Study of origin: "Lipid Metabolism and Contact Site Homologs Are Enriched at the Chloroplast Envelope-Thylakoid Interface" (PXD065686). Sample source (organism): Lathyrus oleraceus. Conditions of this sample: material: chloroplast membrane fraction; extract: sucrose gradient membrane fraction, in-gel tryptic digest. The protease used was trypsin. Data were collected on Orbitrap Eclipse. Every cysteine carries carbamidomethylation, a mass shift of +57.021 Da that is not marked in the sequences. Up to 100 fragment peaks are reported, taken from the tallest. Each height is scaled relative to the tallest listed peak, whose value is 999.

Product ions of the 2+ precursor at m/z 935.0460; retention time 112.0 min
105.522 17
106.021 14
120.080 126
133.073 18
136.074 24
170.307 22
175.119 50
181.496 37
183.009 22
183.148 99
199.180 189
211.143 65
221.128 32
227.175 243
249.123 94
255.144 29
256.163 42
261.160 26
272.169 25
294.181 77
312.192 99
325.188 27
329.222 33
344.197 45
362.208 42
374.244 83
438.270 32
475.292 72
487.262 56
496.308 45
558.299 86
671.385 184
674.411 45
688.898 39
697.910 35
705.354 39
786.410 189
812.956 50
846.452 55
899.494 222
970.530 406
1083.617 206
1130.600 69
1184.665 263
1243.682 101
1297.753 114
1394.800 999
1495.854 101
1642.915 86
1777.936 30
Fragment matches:
175.119	y1 +R
272.169	y2 +P
487.262	y5 +GSA
558.299	y6 +A
671.385	y7 +I
786.410	y8 +D
899.494	y9 +I
970.530	y10 +A
1083.617	y11 +L
1184.665	y12 +T
1297.753	y13 +L
1394.800	y14 +P
697.910	y14^2+
1495.854	y15 +T
1642.915	y16 +F
227.175	b2 +IL
374.244	b3 +F
475.292	b4 +T
255.144	y2-17
688.898	y14-18^2+
812.956	y16-18^2+
199.180	a2
183.148	int(PL-28)
211.143	int(PL)
221.128	int(FT-28)
249.123	int(FT)
261.160	int(LF)
294.181	int(TPL-18)
312.192	int(TPL)
344.197	int(LFT-18)
362.208	int(LFT)
120.080	immonium F
Top candidate: ILFTPLTLAIDIAGSAPR, 99%
Modifications: none
Chemical formula: C87H145N21O24
Error: +0.2 ppm
Backbone bonds with an ion: 14 of 17
Protein: AtTam37 zinc finger domain-containing protein (KIW84_056790, A0A9D4WZA6)
Organism: Pisum sativum
Observed mass: 1868.077 Da
Residues the ladder does not order: G14-A16